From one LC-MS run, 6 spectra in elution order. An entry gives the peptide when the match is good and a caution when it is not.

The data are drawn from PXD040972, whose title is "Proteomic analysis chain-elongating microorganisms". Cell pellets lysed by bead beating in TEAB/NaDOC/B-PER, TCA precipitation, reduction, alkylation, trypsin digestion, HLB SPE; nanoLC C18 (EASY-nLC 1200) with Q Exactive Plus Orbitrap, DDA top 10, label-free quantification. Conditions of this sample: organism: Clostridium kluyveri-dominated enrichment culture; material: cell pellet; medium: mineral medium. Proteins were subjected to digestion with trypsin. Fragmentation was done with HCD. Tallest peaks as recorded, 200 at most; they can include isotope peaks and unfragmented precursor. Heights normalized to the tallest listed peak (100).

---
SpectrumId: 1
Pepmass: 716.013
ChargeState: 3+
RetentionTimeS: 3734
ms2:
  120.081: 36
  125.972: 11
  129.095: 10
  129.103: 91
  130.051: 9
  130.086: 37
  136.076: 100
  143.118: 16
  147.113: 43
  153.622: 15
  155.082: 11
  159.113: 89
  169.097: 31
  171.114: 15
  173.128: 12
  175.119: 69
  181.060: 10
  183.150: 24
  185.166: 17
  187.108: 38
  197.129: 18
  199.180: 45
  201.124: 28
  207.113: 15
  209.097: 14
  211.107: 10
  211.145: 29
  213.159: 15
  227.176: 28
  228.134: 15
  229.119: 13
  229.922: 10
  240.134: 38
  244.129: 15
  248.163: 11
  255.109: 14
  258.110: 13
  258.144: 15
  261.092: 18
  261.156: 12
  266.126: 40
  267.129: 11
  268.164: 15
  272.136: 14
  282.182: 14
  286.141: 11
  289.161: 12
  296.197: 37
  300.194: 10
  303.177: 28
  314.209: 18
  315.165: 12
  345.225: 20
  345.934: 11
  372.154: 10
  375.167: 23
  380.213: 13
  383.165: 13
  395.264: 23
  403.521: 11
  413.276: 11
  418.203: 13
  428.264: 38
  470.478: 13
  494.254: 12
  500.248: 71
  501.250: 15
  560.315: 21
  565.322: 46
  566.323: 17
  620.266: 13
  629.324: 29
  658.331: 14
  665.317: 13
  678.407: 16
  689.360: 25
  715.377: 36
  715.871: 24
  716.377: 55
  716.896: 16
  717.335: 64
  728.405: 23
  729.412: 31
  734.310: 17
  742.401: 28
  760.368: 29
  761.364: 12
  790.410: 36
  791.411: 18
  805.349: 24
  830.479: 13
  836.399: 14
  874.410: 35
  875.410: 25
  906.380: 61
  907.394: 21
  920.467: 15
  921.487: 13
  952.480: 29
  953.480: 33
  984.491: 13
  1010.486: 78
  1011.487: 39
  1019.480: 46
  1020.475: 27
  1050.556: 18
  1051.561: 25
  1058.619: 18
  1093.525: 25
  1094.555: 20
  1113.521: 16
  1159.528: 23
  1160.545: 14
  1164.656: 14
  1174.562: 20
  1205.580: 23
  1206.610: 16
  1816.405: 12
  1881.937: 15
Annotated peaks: y1 175.12, y3 345.23, y5 629.32, y5²⁺ 315.17, y6 742.40, b2 272.14, b4 500.25, b6 760.37, b7 874.41, b8²⁺ 494.25, b10 1159.53, y4-CH4SO 428.26, y5-CH4SO 565.32, y6-CH4SO 678.41, y8-CH4SO 921.49, b2-NH3 255.11, Imm-Y 136.08, b4 isotope 501.25, y5-CH4SO isotope 566.32, b6 isotope 761.36, b7 isotope 875.41
Peptide matches:
* DRVEPYNLGDNEIHM(ox)AVR with an M+2 precursor (98%)
Mods: oxidation on M15

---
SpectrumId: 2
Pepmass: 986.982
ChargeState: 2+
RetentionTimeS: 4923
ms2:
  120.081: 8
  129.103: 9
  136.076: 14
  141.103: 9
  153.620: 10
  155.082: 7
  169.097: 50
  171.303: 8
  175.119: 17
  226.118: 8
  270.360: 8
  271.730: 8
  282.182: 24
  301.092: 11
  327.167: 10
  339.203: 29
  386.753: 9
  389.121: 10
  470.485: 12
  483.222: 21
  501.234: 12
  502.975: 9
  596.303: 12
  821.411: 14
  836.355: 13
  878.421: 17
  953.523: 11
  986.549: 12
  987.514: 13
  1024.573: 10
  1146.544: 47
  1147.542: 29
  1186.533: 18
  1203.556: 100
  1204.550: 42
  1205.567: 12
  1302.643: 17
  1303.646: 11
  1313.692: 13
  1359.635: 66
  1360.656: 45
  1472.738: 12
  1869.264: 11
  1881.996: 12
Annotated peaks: y1 175.12, y6 821.41, y7 878.42, y10 1146.54, y11 1203.56, y12 1302.64, y13 1359.64, y14 1472.74, b6 501.23, y11-NH3 1186.53, b6-H2O 483.22, b7-H2O 596.30, PA-CO internal 141.10, GP internal 155.08, PA internal 169.10, PAI internal 282.18, GTPA internal 327.17, PAIG internal 339.20, Imm-F 120.08, y10 isotope 1147.54, y11 isotope 1204.55, y12 isotope 1303.65
Peptide matches:
* SSGTPAIGVGPGNGPC(cam)FIER (90%)
Mods: carbamidomethylation on C16 | Peptide ends: one end was not made by the enzyme

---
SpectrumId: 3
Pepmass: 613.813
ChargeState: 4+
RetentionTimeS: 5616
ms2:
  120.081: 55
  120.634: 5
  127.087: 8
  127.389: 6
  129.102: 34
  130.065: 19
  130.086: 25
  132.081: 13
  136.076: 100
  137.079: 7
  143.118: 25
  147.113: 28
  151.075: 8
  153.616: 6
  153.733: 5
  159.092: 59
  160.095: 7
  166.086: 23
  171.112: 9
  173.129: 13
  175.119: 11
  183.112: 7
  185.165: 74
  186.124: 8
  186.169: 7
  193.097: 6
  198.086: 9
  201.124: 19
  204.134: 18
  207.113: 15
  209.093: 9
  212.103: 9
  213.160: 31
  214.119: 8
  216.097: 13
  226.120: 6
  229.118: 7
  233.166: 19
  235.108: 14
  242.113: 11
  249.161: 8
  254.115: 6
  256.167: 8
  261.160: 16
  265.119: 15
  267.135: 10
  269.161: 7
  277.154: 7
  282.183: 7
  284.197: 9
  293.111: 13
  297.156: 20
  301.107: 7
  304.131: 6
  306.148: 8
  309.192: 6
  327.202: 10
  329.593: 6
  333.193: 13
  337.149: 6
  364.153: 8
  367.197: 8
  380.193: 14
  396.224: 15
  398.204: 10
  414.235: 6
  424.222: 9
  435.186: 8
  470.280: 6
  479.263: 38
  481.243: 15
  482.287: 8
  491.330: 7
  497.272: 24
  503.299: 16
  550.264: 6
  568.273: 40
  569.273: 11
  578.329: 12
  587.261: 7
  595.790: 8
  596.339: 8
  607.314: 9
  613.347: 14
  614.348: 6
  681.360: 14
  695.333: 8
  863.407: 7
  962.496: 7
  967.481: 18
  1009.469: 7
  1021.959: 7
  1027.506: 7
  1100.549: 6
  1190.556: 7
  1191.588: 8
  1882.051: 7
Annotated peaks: y1 147.11, y2 204.13, y3 367.20, y4 424.22, y5 481.24, y6 568.27, y7 681.36, b2 229.12, b9 1100.55, b10²⁺ 607.31, y1-H2O 129.10, y1-NH3 130.09, y2-H2O 186.12, y6-H2O 550.26, a2 201.12, LVN internal 327.20, Imm-Y 136.08, Imm-W 159.09, Imm-Y isotope 137.08, Imm-W isotope 160.10, y6 isotope 569.27
Peptide matches:
* IDKHNTEVYLVNTGWLSGGYGK with an M+1 precursor (85%)
Mods: none

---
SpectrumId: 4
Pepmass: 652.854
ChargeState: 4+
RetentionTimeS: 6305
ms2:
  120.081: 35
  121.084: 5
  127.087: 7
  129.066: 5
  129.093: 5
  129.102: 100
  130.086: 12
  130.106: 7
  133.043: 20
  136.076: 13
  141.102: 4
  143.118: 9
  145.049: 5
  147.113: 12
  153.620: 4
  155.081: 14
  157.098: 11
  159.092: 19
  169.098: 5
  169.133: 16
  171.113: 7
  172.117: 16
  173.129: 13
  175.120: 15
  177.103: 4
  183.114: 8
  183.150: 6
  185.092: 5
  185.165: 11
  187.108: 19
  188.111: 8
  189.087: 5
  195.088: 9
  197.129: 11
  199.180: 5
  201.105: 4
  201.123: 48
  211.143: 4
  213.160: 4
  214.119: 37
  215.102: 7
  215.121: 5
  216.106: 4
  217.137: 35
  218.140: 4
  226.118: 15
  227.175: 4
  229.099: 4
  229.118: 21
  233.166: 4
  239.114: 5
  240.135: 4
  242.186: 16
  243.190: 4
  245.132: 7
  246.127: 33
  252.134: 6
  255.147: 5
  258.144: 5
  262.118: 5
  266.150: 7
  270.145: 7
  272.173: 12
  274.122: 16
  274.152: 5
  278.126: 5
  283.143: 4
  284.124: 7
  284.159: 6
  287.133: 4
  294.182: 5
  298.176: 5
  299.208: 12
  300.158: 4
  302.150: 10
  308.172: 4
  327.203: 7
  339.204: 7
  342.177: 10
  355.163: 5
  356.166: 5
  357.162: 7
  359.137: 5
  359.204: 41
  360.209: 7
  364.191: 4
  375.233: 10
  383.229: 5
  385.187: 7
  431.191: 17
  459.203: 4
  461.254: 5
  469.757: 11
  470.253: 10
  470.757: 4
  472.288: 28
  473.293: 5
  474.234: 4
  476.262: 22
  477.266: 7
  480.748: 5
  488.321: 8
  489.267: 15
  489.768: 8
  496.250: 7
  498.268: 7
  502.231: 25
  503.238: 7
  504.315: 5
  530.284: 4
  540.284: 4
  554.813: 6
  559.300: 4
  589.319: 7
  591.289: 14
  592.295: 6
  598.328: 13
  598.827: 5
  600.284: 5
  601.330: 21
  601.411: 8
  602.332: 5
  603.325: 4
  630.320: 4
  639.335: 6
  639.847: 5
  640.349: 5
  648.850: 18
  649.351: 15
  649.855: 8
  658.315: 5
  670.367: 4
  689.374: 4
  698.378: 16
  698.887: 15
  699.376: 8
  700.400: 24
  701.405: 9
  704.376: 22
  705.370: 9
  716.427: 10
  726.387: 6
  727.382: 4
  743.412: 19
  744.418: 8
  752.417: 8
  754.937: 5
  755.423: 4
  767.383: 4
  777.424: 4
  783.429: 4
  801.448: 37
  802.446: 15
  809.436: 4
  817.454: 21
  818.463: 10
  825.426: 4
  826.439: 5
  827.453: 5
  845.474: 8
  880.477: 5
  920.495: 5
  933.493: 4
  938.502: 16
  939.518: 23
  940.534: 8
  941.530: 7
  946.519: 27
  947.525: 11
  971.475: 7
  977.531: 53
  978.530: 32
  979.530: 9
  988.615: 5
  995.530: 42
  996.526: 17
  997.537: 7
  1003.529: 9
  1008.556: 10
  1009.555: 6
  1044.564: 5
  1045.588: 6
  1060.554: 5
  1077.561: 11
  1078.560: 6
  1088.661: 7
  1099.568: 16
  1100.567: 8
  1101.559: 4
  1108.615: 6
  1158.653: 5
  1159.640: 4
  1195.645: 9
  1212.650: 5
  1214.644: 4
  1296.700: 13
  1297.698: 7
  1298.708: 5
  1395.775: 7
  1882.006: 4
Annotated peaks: y1 175.12, y3 359.20, y4 472.29, y5 601.33, y6 700.40, y7 801.45, y8 938.50, y8²⁺ 469.76, y9 995.53, y9²⁺ 498.27, y10 1108.62, y10²⁺ 554.81, y11 1195.65, y11²⁺ 598.33, y12 1296.70, y12²⁺ 648.85, y13 1395.78, y13²⁺ 698.38, y14²⁺ 754.94, b2 242.19, b5²⁺ 272.17, b7 743.41, b9 939.52, b10 1099.57, b11 1212.65, y3-NH3 342.18, y7-H2O 783.43, y8-H2O 920.50, y9-H2O 977.53, y9-H2O²⁺ 489.27, y11-H2O²⁺ 589.32, y12-H2O²⁺ 639.85, y13-H2O²⁺ 689.37, b7-NH3 726.39, b16-H2O²⁺ 826.44, SIG-H2O internal 240.14, SIG internal 258.14, IPS internal 298.18, PGF internal 302.15, IGH internal 308.17, PVC(cam) internal 357.16, PGFE internal 431.19, PGFEA internal 502.23, Imm-F 120.08, Imm-C(cam) 133.04, Imm-F isotope 121.08, b2 isotope 243.19, y3 isotope 360.21, y4 isotope 473.29, y9-H2O²⁺ isotope 489.77, PGFEA internal isotope 503.24, y11²⁺ isotope 598.83, y5 isotope 602.33, y12-H2O²⁺ isotope 640.35, y12²⁺ isotope 649.35, y12²⁺ 2nd isotope 649.86, y6 isotope 701.41, b7 isotope 744.42, y7 isotope 802.45, y9-H2O isotope 978.53, y9-H2O 2nd isotope 979.53, y9 isotope 996.53, y9 2nd isotope 997.54, b10 isotope 1100.57, y12 isotope 1297.70, y12 2nd isotope 1298.71
Peptide matches:
* LKPGFEAPVC(cam)IVTSIGHTVEIPSR with an M+1 precursor (99%)
Mods: carbamidomethylation on C10

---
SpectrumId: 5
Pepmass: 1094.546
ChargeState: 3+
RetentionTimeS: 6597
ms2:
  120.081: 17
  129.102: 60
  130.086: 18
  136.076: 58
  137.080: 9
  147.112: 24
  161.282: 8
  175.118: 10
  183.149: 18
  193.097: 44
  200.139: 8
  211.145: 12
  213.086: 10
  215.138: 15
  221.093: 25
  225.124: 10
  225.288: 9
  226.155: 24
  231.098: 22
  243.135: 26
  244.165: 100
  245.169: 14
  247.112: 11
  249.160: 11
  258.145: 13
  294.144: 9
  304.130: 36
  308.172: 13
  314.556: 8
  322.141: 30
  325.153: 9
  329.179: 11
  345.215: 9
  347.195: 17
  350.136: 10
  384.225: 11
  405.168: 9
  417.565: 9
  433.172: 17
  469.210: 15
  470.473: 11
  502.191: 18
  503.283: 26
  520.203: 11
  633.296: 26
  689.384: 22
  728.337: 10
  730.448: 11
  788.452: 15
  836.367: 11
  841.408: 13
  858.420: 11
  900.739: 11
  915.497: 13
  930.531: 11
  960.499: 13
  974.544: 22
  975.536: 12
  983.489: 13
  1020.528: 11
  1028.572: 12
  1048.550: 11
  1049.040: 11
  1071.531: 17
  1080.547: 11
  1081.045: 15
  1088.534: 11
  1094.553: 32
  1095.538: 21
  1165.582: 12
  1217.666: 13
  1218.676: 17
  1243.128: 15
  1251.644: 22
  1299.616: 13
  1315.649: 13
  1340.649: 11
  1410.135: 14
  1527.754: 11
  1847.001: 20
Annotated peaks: y1 147.11, y2 244.17, y3 345.22, y5 503.28, y7 689.38, y8 788.45, y10 974.54, y12 1217.67, b2 221.09, b3 322.14, b12 1315.65, y1-H2O 129.10, y1-NH3 130.09, y2-H2O 226.16, y4-H2O 384.23, y20-NH3²⁺ 1071.53, b3-H2O 304.13, b4-H2O 433.17, b5-H2O 520.20, b6-H2O 633.30, a2 193.10, a3 294.14, TE-H2O internal 213.09, TI internal 215.14, TE internal 231.10, VM(ox) internal 247.11, VTG internal 258.15, IGH internal 308.17, Imm-Y 136.08, Imm-Y isotope 137.08, y2 isotope 245.17, y12 isotope 1218.68
Peptide matches:
* GYTESLQQTIGHIVM(ox)IC(cam)DKDSVVSVTGTPK with an M+2 precursor (70%)
* GYTESLQQ(deam)TIGHIVM(ox)IC(cam)DKDSVVSVTGTPK with an M+1 precursor (15%)
Deamidation and a 13C precursor both add about 1 Da.

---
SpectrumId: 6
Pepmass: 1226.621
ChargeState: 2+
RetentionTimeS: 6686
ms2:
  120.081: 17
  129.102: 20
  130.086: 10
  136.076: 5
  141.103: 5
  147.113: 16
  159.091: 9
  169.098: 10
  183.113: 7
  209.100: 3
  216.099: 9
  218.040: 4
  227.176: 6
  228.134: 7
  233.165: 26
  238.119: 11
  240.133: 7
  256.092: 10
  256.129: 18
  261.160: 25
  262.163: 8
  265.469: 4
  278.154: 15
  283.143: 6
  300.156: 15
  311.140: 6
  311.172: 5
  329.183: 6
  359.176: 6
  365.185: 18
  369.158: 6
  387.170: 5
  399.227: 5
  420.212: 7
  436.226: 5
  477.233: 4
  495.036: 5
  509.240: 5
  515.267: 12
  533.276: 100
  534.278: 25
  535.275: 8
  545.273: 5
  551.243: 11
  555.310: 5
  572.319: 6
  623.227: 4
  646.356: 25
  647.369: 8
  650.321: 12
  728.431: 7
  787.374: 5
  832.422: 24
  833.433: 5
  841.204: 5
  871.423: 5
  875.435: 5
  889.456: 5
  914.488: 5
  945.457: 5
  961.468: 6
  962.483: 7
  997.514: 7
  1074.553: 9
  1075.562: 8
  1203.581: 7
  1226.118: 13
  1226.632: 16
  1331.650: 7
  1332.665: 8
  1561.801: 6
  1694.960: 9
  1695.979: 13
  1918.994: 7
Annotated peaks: y1 147.11, y2 278.15, y3 365.19, y4 436.23, y5 533.28, y6 646.36, y8 832.42, y9 961.47, y10 1074.55, y11 1203.58, b2 261.16, b7 889.46, y1-H2O 129.10, y1-NH3 130.09, y5-H2O 515.27, a2 233.17, PA-CO internal 141.10, PA internal 169.10, NT internal 216.10, LL internal 227.18, LN internal 228.13, PAS-H2O internal 238.12, PAS internal 256.13, LEG internal 300.16, LNT-H2O internal 311.17, LNT internal 329.18, PASM internal 387.17, WTEK internal 545.27, Imm-F 120.08, Imm-W 159.09, b2 isotope 262.16, y5 isotope 534.28, y8 isotope 833.43, y10 isotope 1075.56
Peptide matches:
* FLLNTNWTEKELEGELPASMK with an M+2 precursor (99%)
Mods: none